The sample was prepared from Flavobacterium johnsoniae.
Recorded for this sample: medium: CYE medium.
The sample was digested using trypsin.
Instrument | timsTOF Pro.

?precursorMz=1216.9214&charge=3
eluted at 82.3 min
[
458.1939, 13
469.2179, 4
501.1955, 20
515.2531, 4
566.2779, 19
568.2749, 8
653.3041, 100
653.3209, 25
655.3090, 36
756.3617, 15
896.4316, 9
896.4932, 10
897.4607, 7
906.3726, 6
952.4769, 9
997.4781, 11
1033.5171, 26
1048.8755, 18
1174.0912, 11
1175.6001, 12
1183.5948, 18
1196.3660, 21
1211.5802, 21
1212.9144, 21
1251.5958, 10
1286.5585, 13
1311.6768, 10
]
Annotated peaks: 469.2179 (y3), 515.2531 (b4), 566.2779 (y4), 653.3041 (y5), 896.4316 (b8-NH3), 1211.5802 (b11), 1286.5585 (y10)
Candidate peptides:
1) WTNLDPVSGQLVTDPDALAALNANTTMWSPYMR	0.60